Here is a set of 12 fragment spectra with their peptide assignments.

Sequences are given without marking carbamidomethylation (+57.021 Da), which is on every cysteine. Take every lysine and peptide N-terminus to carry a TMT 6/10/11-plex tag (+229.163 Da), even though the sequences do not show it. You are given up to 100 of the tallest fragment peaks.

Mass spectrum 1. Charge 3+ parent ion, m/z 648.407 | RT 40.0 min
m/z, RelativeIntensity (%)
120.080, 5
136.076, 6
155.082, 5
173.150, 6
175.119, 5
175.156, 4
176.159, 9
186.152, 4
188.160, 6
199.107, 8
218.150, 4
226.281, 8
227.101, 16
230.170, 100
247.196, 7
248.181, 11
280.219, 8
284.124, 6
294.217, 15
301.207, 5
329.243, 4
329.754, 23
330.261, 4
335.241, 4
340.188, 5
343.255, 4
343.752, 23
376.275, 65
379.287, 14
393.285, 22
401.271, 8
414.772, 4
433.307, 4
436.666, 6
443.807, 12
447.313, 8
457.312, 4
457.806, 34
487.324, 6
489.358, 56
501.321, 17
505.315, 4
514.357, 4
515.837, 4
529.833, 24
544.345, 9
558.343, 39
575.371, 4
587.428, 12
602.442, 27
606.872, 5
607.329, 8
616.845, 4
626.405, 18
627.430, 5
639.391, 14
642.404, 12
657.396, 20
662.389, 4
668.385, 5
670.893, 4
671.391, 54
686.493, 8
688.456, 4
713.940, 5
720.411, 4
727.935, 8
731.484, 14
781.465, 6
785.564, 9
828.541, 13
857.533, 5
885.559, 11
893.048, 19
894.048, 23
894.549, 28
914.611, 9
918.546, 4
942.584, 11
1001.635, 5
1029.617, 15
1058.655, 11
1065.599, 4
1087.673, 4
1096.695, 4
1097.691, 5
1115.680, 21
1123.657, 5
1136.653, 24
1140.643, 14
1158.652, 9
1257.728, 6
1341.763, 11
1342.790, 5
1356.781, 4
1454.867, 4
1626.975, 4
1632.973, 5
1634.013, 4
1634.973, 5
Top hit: KVVESGGPEILK, almost certain
Formula: C80[13C]12H158N17[15N]3O24
Cleavages seen: 11 of 11
Labelled peaks: 155.082 [GP internal], 199.107 [PE-CO internal], 227.101 [PE internal], 230.170 [whole tag], 284.124 [GPE internal], 294.217 [b1++], 335.241 [b2-NH3++], 340.188 [PEI internal], 343.752 [b2++], 376.275 [y1], 393.285 [b3++], 414.772 [y5++], 457.806 [b4++], 489.358 [y2], 501.321 [b5++], 529.833 [b6++], 558.343 [b7++], 587.428 [b1], 602.442 [y3], 606.872 [b8++], 642.404 [p-H2O+++], 662.389 [b9-H2O++], 671.391 [b9++], 686.493 [b2], 727.935 [b10++], 731.484 [y4], 785.564 [b3], 828.541 [y5], 885.559 [y6], 914.611 [b4], 942.584 [y7], 1001.635 [b5], 1029.617 [y8], 1058.655 [b6], 1115.680 [b7], 1140.643 [y9-H2O], 1158.652 [y9], 1257.728 [y10], 1341.763 [b9], 1356.781 [y11], 1454.867 [b10]

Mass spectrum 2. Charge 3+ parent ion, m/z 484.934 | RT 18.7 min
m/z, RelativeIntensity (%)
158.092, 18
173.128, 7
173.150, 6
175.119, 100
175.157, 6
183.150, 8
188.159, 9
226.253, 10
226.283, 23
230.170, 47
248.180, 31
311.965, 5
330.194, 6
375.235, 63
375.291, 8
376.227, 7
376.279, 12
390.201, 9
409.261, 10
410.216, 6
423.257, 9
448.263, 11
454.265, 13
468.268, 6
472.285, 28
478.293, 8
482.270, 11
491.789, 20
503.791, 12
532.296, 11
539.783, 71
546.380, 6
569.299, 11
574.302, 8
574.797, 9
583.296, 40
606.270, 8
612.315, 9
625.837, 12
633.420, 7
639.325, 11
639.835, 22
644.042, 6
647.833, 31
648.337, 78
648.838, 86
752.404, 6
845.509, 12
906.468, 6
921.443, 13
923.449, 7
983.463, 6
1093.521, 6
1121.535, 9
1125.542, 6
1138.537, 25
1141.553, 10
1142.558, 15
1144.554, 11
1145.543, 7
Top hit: CSEKDSIR, almost certain
Formula: C54[13C]8H107N15[15N]2O20S
Cleavages seen: 6 of 7
Labelled peaks: 158.092 [y1-NH3], 175.119 [y1], 230.170 [whole tag], 375.235 [y3], 390.201 [b1], 482.270 [b4++], 532.296 [y7++], 539.783 [b5++], 574.302 [b6-H2O++], 574.797 [b6-NH3++], 583.296 [b6++], 606.270 [b3], 639.835 [b7++]

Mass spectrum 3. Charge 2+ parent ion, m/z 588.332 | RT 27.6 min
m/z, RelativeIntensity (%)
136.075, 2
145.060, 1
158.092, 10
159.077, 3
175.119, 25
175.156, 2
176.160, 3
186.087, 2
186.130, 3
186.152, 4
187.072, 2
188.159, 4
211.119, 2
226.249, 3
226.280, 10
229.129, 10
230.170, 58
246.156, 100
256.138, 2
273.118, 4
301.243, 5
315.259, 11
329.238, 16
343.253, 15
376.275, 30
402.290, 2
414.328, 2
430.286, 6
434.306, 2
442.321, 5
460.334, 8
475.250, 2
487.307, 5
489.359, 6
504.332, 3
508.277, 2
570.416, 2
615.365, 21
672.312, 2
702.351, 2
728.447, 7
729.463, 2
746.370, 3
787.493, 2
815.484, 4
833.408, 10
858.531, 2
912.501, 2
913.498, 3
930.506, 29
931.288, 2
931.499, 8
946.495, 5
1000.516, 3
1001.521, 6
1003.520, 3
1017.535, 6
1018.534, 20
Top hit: LSGQLSDAR, almost certain
Formula: C46[13C]4H87N14[15N]O17
Cleavages seen: 8 of 8
Labelled peaks: 145.060 [SG internal], 158.092 [y1-NH3], 159.077 [DA-CO internal], 175.119 [y1], 186.087 [GQ internal], 187.072 [DA internal], 229.129 [y2-NH3], 230.170 [whole tag], 246.156 [y2], 273.118 [SGQ internal], 315.259 [a1], 343.253 [b1], 402.290 [a2], 430.286 [b2], 487.307 [b3], 615.365 [b4], 728.447 [b5], 746.370 [y7], 815.484 [b6], 833.408 [y8], 912.501 [b7-H2O], 930.506 [b7]

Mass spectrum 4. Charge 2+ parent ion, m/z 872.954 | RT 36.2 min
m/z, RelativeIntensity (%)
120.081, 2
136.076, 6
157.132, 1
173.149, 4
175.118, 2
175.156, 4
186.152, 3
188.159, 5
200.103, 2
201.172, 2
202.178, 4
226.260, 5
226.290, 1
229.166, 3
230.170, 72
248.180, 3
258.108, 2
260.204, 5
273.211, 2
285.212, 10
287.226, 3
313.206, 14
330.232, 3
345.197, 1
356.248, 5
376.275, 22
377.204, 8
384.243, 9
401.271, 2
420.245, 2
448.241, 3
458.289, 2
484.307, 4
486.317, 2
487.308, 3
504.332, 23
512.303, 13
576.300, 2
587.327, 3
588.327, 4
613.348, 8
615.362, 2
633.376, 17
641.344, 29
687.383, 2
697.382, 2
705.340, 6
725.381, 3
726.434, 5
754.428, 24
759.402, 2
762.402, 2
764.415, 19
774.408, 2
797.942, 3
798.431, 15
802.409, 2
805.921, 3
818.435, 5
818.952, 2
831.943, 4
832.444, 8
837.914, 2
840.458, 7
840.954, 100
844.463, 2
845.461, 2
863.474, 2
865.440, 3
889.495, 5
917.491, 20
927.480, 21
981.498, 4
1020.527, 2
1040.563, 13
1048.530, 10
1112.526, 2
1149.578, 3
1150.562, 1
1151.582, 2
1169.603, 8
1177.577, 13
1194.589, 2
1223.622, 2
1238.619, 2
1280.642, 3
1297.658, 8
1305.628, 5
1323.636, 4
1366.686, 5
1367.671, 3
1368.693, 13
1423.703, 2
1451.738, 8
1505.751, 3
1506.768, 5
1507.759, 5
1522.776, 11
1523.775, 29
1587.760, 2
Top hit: M(ox)AQELYMEQK, almost certain
Formula: C70[13C]8H127N15[15N]2O23S2
Cleavages seen: 9 of 9
Labelled peaks: 136.076 [Imm-Y], 230.170 [whole tag], 376.275 [y1], 377.204 [b1], 384.243 [b2-CH4SO], 420.245 [a2], 448.241 [b2], 487.308 [y2-NH3], 504.332 [y2], 512.303 [b3-CH4SO], 576.300 [b3], 615.362 [y3-H2O], 633.376 [y3], 641.344 [b4-CH4SO], 705.340 [b4], 754.428 [b5-CH4SO], 764.415 [y4], 840.954 [p-CH4SO++], 917.491 [b6-CH4SO], 927.480 [y5], 981.498 [b6], 1040.563 [y6], 1048.530 [b7-CH4SO], 1112.526 [b7], 1169.603 [y7], 1177.577 [b8-CH4SO], 1280.642 [y8-NH3], 1297.658 [y8], 1305.628 [b9-CH4SO], 1368.693 [y9]

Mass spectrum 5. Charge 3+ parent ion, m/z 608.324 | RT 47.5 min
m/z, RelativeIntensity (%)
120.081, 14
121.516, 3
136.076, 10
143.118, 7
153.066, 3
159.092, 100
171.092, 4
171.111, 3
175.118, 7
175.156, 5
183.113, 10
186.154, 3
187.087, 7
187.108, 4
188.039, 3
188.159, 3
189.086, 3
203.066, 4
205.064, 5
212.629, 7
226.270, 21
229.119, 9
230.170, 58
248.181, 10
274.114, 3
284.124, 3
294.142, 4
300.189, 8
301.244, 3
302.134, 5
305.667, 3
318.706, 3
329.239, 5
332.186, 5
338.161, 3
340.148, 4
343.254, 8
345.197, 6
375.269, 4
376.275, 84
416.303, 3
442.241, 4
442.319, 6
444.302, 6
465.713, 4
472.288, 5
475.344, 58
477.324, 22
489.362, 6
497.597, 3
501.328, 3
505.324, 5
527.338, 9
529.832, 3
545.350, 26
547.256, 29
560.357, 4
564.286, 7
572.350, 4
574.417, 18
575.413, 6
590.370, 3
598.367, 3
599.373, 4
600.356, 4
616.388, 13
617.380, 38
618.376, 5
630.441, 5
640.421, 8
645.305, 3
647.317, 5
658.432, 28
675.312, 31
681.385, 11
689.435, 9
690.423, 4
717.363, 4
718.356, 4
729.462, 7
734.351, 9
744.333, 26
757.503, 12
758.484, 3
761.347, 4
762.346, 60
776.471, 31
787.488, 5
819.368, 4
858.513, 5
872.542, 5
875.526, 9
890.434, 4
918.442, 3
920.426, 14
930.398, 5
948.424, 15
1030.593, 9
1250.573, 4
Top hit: DSDQSWVSDVVK, almost certain
Formula: C74[13C]8H129N17[15N]2O27
Cleavages seen: 10 of 11
Labelled peaks: 159.092 [Imm-W], 187.108 [VS internal], 203.066 [SD internal], 230.170 [whole tag], 284.124 [VSD-H2O internal], 302.134 [VSD internal], 345.197 [b1], 376.275 [y1], 475.344 [y2], 547.256 [b3], 574.417 [y3], 647.317 [a4], 675.312 [b4], 689.435 [y4], 734.351 [a5], 744.333 [b5-H2O], 762.346 [b5], 776.471 [y5], 858.513 [y6-NH3], 920.426 [a6], 948.424 [b6]

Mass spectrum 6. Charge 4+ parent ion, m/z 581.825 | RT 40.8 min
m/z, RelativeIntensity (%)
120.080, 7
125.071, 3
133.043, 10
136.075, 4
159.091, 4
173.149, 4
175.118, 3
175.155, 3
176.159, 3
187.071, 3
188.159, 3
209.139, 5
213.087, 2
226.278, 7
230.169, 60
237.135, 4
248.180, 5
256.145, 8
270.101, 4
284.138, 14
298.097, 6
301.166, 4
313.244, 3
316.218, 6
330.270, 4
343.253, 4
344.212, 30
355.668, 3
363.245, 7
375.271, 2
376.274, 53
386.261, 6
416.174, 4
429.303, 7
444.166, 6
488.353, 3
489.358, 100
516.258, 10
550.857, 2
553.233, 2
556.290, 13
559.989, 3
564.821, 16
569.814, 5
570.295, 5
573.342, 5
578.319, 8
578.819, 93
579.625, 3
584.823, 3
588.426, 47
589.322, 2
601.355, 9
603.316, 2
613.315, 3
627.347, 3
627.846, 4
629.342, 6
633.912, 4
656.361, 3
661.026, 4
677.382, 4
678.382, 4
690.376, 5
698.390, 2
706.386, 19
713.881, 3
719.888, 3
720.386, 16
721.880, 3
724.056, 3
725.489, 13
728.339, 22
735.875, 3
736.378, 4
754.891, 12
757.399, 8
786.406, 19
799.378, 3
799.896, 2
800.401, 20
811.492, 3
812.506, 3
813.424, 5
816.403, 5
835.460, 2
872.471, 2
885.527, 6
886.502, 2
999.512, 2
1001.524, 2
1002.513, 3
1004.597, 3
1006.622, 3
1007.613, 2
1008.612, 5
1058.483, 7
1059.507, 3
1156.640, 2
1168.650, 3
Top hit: NPDGDAKPWCHVLK, almost certain
Formula: C96[13C]12H169N24[15N]3O27S
Cleavages seen: 12 of 13
Labelled peaks: 133.043 [Imm-C(cam)], 159.091 [Imm-W], 187.071 [DA internal], 209.139 [HV-CO internal], 213.087 [PD internal], 230.169 [whole tag], 237.135 [HV internal], 256.145 [PW-CO internal], 270.101 [CH-CO internal], 284.138 [PW internal], 298.097 [CH internal], 316.218 [a1], 344.212 [b1], 363.245 [y4++], 376.274 [y1], 429.303 [AK internal], 444.166 [PWC internal], 489.358 [y2], 556.290 [b3], 569.814 [b7-H2O++], 578.819 [b7++], 579.625 [b11+++], 584.823 [y7++], 588.426 [y3], 613.315 [b4], 627.347 [b8++], 627.846 [b8++ iso1], 661.026 [y13+++], 720.386 [b9++], 725.489 [y4], 728.339 [b5], 799.378 [b6], 800.401 [b10++], 813.424 [PDGDAK internal], 885.527 [y5], 1156.640 [b7], 1168.650 [y7]

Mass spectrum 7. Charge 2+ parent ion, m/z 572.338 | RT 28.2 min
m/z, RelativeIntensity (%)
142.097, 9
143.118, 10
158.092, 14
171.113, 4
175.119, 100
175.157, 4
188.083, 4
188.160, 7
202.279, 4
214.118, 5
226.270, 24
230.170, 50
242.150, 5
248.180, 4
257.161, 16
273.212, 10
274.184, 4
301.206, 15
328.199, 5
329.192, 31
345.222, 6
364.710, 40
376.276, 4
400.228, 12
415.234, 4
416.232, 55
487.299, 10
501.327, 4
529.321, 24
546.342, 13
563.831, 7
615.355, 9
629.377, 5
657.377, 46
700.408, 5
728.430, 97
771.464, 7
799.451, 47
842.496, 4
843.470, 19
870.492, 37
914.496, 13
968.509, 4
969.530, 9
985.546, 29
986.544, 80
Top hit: ADLQAAAVR, almost certain
Formula: C46[13C]4H87N14[15N]O15
Cleavages seen: 7 of 8
Labelled peaks: 143.118 [AV-CO internal], 158.092 [y1-NH3], 171.113 [AV internal], 175.119 [y1], 214.118 [AAA internal], 230.170 [whole tag], 242.150 [LQ internal], 257.161 [y2-NH3], 273.212 [a1], 274.184 [y2], 301.206 [b1], 328.199 [y3-NH3], 345.222 [y3], 416.232 [b2], 487.299 [y5], 501.327 [a3], 529.321 [b3], 563.831 [p-NH3++], 615.355 [y6], 657.377 [b4], 728.430 [y7], 799.451 [b6], 842.496 [a7], 843.470 [y8], 870.492 [b7]

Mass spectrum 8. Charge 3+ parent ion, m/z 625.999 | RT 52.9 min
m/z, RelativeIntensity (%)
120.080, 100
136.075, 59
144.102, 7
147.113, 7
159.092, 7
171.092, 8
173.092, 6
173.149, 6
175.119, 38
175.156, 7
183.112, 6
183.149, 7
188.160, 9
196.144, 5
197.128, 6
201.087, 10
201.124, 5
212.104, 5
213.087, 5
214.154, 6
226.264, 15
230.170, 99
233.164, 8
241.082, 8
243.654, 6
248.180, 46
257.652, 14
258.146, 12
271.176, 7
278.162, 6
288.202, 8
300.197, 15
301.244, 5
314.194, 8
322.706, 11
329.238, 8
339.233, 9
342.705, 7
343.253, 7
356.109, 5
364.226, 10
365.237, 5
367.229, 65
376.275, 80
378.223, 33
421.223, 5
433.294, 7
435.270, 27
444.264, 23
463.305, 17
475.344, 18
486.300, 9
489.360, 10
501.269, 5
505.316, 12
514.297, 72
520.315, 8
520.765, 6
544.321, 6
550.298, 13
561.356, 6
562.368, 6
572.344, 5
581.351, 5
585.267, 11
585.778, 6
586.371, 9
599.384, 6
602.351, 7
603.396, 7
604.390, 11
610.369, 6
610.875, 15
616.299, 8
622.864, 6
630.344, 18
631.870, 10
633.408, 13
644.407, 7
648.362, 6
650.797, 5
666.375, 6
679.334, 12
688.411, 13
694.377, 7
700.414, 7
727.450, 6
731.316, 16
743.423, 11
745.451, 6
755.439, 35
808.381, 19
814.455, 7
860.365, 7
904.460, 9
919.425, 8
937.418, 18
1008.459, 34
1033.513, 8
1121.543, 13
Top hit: HFLQIAEEEDFLR, almost certain
Formula: C83[13C]4H131N20[15N]O25
Cleavages seen: 12 of 12
Labelled peaks: 120.080 [Imm-F], 175.119 [y1], 230.170 [whole tag], 257.652 [b2++], 271.176 [y2-NH3], 288.202 [y2], 314.194 [b3++], 339.233 [a1], 367.229 [b1], 378.223 [b4++], 435.270 [y3], 486.300 [a2], 514.297 [b2], 550.298 [y4], 599.384 [a3], 616.299 [y10-H2O++], 679.334 [y5], 755.439 [b4], 808.381 [y6], 937.418 [y7], 1008.459 [y8], 1121.543 [y9]

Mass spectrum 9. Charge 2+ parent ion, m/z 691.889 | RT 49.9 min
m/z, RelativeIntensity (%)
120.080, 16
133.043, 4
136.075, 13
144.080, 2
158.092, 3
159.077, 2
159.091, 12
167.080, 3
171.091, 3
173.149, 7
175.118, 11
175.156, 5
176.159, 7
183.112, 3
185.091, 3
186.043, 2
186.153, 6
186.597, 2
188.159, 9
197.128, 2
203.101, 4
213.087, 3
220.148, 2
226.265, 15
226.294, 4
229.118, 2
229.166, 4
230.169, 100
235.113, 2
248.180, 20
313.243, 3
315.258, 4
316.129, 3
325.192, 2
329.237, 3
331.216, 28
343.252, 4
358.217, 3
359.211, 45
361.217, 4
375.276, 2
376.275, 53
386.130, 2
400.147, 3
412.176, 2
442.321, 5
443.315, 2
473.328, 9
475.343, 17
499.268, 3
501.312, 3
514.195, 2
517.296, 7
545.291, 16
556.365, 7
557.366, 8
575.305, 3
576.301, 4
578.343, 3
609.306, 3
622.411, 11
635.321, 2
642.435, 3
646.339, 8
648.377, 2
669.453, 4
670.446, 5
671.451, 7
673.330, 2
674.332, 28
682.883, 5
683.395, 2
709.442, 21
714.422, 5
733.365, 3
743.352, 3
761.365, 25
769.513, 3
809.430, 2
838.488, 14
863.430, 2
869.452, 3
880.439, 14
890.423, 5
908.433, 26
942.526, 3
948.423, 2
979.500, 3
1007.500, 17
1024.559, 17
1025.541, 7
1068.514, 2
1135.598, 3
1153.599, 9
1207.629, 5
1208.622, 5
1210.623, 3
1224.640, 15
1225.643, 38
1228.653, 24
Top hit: EWESFVK, almost certain
Formula: C60[13C]8H101N11[15N]2O17
Cleavages seen: 6 of 6
Labelled peaks: 120.080 [Imm-F], 159.091 [Imm-W], 230.169 [whole tag], 316.129 [WE internal], 331.216 [a1], 359.211 [b1], 376.275 [y1], 475.343 [y2], 517.296 [a2], 545.291 [b2], 622.411 [y3], 646.339 [a3], 674.332 [b3], 682.883 [p-H2O++], 709.442 [y4], 733.365 [a4], 743.352 [b4-H2O], 761.365 [b4], 838.488 [y5], 880.439 [a5], 890.423 [b5-H2O], 908.433 [b5], 979.500 [a6], 1007.500 [b6], 1024.559 [y6]

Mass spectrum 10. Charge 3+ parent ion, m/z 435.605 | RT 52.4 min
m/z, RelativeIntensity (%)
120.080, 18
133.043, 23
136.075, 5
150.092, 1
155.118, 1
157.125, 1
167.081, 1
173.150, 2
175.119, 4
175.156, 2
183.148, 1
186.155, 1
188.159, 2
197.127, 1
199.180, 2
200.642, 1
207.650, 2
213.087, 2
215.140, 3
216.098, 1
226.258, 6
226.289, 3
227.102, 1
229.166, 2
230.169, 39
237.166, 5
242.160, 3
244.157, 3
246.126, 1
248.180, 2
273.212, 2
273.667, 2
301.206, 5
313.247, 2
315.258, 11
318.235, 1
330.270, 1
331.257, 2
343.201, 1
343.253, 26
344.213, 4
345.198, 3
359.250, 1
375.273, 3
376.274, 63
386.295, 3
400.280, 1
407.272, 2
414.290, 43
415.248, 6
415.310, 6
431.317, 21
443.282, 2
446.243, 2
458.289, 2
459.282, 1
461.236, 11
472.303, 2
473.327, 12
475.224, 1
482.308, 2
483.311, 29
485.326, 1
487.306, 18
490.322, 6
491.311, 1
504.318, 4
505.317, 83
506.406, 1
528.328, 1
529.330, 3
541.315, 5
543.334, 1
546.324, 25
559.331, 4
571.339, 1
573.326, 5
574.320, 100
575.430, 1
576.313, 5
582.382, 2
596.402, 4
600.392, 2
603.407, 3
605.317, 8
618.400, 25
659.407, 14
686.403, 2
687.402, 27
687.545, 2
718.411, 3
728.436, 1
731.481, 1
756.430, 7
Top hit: IACLLEK, almost certain
Formula: C53[13C]8H107N11[15N]2O15S
Cleavages seen: 6 of 6
Labelled peaks: 133.043 [Imm-C(cam)], 230.169 [whole tag], 244.157 [y2-H2O++], 315.258 [a1], 343.253 [b1], 359.250 [y1-NH3], 376.274 [y1], 386.295 [a2], 414.290 [b2], 487.306 [y2-H2O], 505.317 [y2], 546.324 [a3], 574.320 [b3], 600.392 [y3-H2O], 618.400 [y3], 659.407 [a4], 687.402 [b4], 731.481 [y4]

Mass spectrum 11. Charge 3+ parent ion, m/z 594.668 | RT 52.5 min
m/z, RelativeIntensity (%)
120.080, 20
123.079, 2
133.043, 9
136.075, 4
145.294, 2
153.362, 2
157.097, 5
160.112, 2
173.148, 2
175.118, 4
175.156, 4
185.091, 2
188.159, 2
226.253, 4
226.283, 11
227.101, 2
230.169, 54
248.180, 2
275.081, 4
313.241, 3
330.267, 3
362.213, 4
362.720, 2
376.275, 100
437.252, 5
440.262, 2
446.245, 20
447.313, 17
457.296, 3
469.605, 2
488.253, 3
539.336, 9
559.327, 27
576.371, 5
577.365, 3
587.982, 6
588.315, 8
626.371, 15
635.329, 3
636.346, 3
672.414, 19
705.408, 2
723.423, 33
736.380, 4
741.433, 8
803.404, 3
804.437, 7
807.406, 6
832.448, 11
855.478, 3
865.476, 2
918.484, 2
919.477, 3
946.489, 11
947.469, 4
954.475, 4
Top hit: TDILCNLPSYK, almost certain
Formula: C74[13C]8H134N16[15N]2O23S
Cleavages seen: 9 of 10
Labelled peaks: 133.043 [Imm-C(cam)], 136.075 [Imm-Y], 157.097 [PS-CO internal], 185.091 [PS internal], 230.169 [whole tag], 275.081 [CN internal], 362.213 [y4++], 376.275 [y1], 446.245 [b2], 539.336 [y2], 559.327 [b3], 626.371 [y3], 672.414 [b4], 705.408 [y4-H2O], 723.423 [y4], 832.448 [b5], 946.489 [b6]

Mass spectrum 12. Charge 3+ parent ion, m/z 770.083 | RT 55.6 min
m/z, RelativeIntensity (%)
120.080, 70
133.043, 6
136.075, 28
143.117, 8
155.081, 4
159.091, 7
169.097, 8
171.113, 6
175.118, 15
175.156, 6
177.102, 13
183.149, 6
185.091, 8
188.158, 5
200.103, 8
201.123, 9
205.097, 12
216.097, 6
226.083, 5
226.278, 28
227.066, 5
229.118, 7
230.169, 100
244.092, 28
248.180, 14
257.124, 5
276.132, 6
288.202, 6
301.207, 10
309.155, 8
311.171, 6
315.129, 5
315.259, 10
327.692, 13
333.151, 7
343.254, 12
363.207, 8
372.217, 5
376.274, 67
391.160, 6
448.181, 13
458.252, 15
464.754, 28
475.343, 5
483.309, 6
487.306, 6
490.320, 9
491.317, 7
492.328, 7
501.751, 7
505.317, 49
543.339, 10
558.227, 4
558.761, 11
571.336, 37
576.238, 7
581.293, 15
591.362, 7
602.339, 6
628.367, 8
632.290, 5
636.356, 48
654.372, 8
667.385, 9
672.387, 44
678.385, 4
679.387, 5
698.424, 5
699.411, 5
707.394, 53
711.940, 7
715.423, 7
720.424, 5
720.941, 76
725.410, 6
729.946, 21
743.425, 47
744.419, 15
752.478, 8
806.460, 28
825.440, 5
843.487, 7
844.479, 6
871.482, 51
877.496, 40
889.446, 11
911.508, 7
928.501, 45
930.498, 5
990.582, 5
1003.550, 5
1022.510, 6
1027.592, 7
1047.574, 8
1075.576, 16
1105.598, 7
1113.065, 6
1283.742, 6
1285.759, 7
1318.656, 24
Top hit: NNITAQGFQDIAVAMEK, almost certain
Formula: C95[13C]8H168N24[15N]2O31S
Cleavages seen: 15 of 16
Labelled peaks: 120.080 [Imm-F], 143.117 [AV-CO internal], 171.113 [AV internal], 177.102 [GF-CO internal], 200.103 [AQ internal], 201.123 [DI-CO internal], 205.097 [GF internal], 216.097 [QD-CO internal], 229.118 [DI internal], 230.169 [whole tag], 244.092 [QD internal], 257.124 [AQG internal], 276.132 [FQ internal], 376.274 [y1], 391.160 [FQD internal], 448.181 [GFQD internal], 458.252 [b2], 487.306 [y2-H2O], 505.317 [y2], 543.339 [a3], 571.336 [b3], 636.356 [y3], 654.372 [b4-H2O], 672.387 [b4], 707.394 [y4], 715.423 [a5], 725.410 [b5-H2O], 743.425 [b5], 806.460 [y5], 843.487 [a6], 871.482 [b6], 877.496 [y6], 928.501 [b7], 990.582 [y7], 1047.574 [a8], 1075.576 [b8], 1105.598 [y8], 1318.656 [b10]

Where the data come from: This sample is of Homo sapiens origin. Experimental condition: strain: SaOS-2; material: osteosarcoma cells; tmt mix: MST4 overexpression and empty vector control, three replicates each. Cleavage enzyme: trypsin. Acquired on Orbitrap Fusion with HCD.